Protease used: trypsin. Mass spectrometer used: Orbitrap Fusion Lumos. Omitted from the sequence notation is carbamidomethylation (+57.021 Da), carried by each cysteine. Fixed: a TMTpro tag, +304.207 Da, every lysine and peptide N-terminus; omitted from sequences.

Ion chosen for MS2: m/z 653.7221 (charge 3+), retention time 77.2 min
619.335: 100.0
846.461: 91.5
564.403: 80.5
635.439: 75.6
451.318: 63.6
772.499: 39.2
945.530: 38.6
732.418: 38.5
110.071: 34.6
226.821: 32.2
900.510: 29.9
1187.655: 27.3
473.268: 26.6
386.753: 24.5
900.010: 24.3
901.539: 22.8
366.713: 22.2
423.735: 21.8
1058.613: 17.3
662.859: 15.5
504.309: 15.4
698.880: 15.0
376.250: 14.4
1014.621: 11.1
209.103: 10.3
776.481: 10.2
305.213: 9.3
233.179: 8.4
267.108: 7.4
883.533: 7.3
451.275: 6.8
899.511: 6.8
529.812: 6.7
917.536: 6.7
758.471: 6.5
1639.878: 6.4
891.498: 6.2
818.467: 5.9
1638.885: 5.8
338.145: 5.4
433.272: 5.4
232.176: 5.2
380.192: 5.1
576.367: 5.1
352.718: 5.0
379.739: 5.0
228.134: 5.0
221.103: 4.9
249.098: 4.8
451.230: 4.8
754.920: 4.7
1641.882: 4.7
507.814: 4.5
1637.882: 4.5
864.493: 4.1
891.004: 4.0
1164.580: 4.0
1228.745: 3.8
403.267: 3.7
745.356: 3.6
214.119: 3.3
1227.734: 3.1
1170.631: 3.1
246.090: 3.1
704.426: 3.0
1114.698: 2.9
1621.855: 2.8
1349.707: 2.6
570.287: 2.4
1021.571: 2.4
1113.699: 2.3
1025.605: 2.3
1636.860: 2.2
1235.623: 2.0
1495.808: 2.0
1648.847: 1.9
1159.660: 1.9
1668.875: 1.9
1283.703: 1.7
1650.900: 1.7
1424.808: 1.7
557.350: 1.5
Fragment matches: 451.32: y1+ +K; 564.40: y2+ +L; 635.44: y3+ +A; 772.50: y4+ +H; 386.75: y4++; 901.54: y5+ +E; 451.28: y5++; 1014.62: y6+ +L; 507.81: y6++; 1113.70: y7+ +V; 557.35: y7++; 1227.73: y8+ +N; 376.25: b1+ +A; 433.27: b2+ +G; 504.31: b3+ +A; 619.34: b4+ +D; 732.42: b5+ +I; 846.46: b6+ +N; 945.53: b7+ +V; 1058.61: b8+ +L; 1187.66: b9+ +E; 662.86: b10++ +H; 754.92: b12++ +AL; 883.53: y5-H2O+; 1170.63: b9-NH3+; 704.43: a5+; 818.47: a6+; 917.54: a7+; 1159.66: a9+; 209.10: internal HA; 214.12: internal NV; 228.13: internal IN; 249.10: internal EH-H2O; 267.11: internal EH; 338.15: internal EHA; 380.19: internal LEH; 451.23: internal LEHA; 110.07: imm. H; 305.21: cleaved tag; 1114.70: y7+ M+1; 1228.75: y8+ M+1
Proposed peptides:
1. AGADINVLEHALK | 0.99
PTMs: only the fixed ones
Chemical formula: C75[13C]14H149N19[15N]4O25
Calculated monoisotopic mass: 1958.1446 Da
Error: -0.1 ppm
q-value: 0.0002
Order not fixed by the main ion series: none